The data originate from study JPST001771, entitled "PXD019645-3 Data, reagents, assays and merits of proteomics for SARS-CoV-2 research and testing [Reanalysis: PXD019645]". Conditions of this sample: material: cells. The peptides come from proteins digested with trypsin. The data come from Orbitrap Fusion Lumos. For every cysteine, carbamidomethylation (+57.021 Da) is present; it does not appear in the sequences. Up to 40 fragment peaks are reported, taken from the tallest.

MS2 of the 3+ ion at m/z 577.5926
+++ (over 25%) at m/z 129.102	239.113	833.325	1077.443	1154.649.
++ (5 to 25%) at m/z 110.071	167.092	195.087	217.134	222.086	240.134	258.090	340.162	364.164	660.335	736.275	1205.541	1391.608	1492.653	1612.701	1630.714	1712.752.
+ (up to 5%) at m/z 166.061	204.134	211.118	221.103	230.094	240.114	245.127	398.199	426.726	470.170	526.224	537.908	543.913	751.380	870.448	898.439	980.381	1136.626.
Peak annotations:
y(2) 204.134
y(3) 364.164
y(6) 736.275
y(7) 833.325
y(9) 1077.443
y(10) 1205.541
y(12) 1391.608
y(13) 1492.653
b(2) 239.113
b(3) 340.162
b(5) 526.224
b(8) 898.439
y(1)-H2O 129.102
b(2)-H2O 221.103
a(2) 211.118
a(8) 870.448
int. PF-CO 217.134
int. PC-CO 230.094
int. PF 245.127
int. PC 258.090
int. PCPD 470.170
H immonium 110.071
Top hit: THTGEKPFPCPDCGK
Reliability: confident
Monoisotopic mass: 1729.7552 Da
Precursor error: +0.4 ppm
Explained intensity: 61%
Bond coverage: 8 of 14
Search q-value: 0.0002
Order not fixed by the main ion series: T1-H2, G4-E5, P7-F8, C10-D12, G14-K15